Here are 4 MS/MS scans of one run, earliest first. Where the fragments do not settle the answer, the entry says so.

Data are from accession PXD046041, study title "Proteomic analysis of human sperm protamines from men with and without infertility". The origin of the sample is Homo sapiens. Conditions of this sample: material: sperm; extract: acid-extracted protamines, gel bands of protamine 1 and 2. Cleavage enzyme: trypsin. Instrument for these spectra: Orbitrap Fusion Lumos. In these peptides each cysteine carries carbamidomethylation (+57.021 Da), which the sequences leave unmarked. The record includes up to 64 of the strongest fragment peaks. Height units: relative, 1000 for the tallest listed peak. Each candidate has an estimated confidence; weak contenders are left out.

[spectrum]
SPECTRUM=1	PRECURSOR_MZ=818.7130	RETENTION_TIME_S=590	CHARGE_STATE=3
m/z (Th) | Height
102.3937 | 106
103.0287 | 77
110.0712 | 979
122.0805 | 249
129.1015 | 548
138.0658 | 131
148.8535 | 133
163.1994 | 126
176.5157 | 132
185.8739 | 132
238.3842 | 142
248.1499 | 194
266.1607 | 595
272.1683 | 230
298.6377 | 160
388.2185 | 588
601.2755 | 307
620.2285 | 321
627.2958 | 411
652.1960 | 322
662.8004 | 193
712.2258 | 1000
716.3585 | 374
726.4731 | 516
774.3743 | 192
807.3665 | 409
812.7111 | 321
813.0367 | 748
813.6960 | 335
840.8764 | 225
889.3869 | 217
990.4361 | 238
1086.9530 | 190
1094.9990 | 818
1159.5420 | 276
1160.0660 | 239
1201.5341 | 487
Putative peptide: HKGGQAHHGTQNPSQDQGNSPSGK
Conf.: 90%
Interpreted peaks: imm H = 110.07, y1-H2O = 129.10, b2-H2O = 248.15, b2 = 266.16, y4 = 388.22, y12++ = 601.28, b12++ = 627.30, b7 = 716.36, y8 = 774.37, precursor-H2O+++ = 812.71, precursor-NH3+++ = 813.04, b16++ = 840.88, b19++ = 990.44, y22++ = 1095.00, y12 = 1201.53

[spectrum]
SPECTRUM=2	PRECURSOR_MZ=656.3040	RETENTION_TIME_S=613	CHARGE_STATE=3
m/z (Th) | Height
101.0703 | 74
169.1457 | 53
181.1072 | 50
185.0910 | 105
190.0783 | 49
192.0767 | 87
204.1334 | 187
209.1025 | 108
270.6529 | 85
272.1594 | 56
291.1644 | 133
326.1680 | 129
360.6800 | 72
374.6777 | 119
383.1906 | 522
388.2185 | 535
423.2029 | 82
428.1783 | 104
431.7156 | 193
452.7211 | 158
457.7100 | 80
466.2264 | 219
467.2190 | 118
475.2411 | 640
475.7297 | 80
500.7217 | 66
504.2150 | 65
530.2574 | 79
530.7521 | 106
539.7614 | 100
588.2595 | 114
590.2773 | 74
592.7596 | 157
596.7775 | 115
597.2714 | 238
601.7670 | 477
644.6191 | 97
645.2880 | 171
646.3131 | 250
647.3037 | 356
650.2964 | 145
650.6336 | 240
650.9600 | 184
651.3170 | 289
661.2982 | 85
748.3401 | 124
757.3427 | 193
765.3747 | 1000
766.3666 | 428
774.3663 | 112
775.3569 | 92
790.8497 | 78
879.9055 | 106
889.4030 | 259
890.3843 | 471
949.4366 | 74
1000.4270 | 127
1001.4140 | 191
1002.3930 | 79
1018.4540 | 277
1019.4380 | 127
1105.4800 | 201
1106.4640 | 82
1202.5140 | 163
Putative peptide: AHRGTQNPSQDQGN[Deamidated]SPSGK
Conf.: 50%
Other candidates: AHRGTQNPSQDQ[Deamidated]GNSPSGK (prob. 35%); AHRGTQNPSQ[Deamidated]DQGNSPSGK (prob. 15%)
Same sequence; the site is what is uncertain.
Interpreted peaks (best match): imm Q = 101.07, a2 = 181.11, internal PS = 185.09, y2 = 204.13, b2 = 209.10, y3 = 291.16, b6++ = 326.17, b7-NH3++ = 374.68, b7++ = 383.19, y4 = 388.22, b8-NH3++ = 423.20, internal PSQD = 428.18, b8++ = 431.72, b9-H2O++ = 466.23, b9++ = 475.24, y10-H2O++ = 500.72, b10-H2O++ = 530.26, b10-NH3++ = 530.75, b11-NH3++ = 588.26, y6 = 590.28, y12-H2O++ = 592.76, b11++ = 596.78, y12++ = 601.77, y7 = 647.30, precursor-H2O+++ = 650.30, precursor-NH3+++ = 650.63, b7-NH3 = 748.34, y8-H2O = 757.34, b7 = 765.37, y8 = 775.36, y17++ = 879.91, y9 = 890.38, y10-H2O = 1000.43, y10-NH3 = 1001.41, y10 = 1018.45, y11 = 1105.48, y12 = 1202.51

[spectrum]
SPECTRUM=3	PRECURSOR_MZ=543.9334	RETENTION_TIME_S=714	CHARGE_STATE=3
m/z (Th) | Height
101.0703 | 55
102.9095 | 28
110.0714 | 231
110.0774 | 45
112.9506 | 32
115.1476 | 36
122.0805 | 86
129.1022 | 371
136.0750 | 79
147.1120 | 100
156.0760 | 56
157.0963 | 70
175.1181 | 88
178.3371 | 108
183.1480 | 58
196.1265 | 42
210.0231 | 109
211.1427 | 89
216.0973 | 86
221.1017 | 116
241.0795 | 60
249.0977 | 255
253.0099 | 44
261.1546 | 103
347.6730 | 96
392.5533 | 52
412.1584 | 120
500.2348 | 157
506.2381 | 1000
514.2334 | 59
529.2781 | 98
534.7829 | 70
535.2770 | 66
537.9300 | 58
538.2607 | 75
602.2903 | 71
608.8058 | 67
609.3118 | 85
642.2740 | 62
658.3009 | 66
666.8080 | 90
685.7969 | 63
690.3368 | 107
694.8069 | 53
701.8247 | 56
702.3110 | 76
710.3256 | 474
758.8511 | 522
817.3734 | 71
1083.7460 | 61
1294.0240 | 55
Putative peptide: IPSQ[Deamidated]AQEYGHKENK
Conf.: 80%
Other candidates: IPSQAQ[Deamidated]EYGHKENK (prob. 5%); other (prob. 15%)
Same sequence; the site is what is uncertain.
Interpreted peaks (best match): imm Q = 101.07, imm H = 110.07, y1-H2O = 129.10, imm Y = 136.08, y1 = 147.11, a2 = 183.15, b2 = 211.14, y2 = 261.15, y13+++ = 506.24, precursor-H2O+++ = 537.93, precursor-NH3+++ = 538.26, y10++ = 602.29, internal PSQ[Deamidated]AQE = 642.27, y11-NH3++ = 658.30, y11++ = 666.81, y12++ = 710.33, y13++ = 758.85

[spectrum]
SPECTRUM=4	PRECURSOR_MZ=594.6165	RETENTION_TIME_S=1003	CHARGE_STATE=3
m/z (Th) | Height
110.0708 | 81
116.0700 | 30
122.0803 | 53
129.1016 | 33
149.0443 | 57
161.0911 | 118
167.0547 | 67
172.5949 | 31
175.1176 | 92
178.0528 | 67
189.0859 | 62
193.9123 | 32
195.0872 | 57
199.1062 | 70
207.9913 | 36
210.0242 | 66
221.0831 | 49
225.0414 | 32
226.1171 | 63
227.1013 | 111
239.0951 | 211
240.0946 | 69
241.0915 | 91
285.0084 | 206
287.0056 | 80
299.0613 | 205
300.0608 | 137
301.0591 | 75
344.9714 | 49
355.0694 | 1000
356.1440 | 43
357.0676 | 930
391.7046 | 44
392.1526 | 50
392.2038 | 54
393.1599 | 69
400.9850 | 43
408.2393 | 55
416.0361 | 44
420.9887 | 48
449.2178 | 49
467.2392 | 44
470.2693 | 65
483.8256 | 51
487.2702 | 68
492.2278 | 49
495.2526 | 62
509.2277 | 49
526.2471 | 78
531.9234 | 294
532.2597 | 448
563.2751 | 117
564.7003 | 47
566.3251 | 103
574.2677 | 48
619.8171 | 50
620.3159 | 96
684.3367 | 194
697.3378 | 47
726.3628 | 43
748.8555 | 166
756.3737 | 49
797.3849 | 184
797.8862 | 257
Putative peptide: TSPEELLN[Deamidated]DHARENR
Conf.: 95%
Interpreted peaks: imm H = 110.07, a2 = 161.09, y1 = 175.12, b2 = 189.09, y6++ = 391.70, y7++ = 449.22, y13+++ = 531.92, y13+++ iso1 = 532.26, y9++ = 563.28, y10++ = 619.82, y11++ = 684.34, y12++ = 748.86, y13++ = 797.38, y13++ iso1 = 797.89